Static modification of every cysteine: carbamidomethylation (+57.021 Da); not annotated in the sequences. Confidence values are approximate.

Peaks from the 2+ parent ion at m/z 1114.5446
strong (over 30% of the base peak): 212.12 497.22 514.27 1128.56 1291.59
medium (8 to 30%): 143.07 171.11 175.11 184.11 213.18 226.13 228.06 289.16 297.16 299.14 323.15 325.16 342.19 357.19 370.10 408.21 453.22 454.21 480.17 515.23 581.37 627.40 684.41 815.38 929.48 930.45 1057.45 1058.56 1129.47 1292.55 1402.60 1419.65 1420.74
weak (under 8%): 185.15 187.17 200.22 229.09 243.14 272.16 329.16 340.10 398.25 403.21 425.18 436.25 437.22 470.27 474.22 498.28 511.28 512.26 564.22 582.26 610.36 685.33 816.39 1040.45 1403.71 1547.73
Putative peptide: AVGEPNIQQYAQNMGLPQNR [0.99]
Modifications: none; Elemental formula: C94H150N30O31S; Calculated monoisotopic mass: 2227.0804 Da; Precursor mass error: -2.6 ppm; Share of listed intensity explained: 66%; Bond coverage: 16 of 19; Protein: UDP-N-acetylglucosamine--peptide N-acetylglucosaminyltransferase 110 kDa subunit (OGT, O15294); Location: 880-899; Neutral mass: 2227.075 Da; Cleavage: one end was not made by the enzyme
Assigned peaks: a2 at 143.07, b2 at 171.11, y1 at 175.11, a3 at 200.22, b3 at 228.06, y2-NH3 at 272.16, y2 at 289.16, a4 at 329.16, b4-NH3 at 340.10, b4 at 357.19, b5-H2O at 436.25, b5 at 454.21, y4-NH3 at 497.22, y4-NH3 isotope at 498.28, y4 at 514.27, y4 isotope at 515.23, y5-NH3 at 610.36, y5 at 627.40, y6 at 684.41, y6 isotope at 685.33, y7 at 815.38, y7 isotope at 816.39, y8 at 929.48, y8 isotope at 930.45, y9-NH3 at 1040.45, y9 at 1057.45, y9 isotope at 1058.56, y10 at 1128.56, y10 isotope at 1129.47, y11 at 1291.59, y11 isotope at 1292.55, y12-NH3 at 1402.60, y12-NH3 isotope at 1403.71, y12 at 1419.65, y12 isotope at 1420.74, y13 at 1547.73

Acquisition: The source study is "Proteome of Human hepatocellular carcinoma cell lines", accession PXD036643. This sample is of Homo sapiens origin. Conditions of this sample: run type: fraction series; strain: HCCLM3; material: cultured cells; health: hepatocellular carcinoma; medium: DMEM with 10% fetal bovine serum; extract: whole-cell lysate tryptic peptides, high-pH reversed-phase fractionated; fraction: 5. Proteolytic enzyme: trypsin. Precursors were fragmented using HCD; instrument: Q Exactive HF. Fragment masses are of low resolution, good to about 0.5 m/z.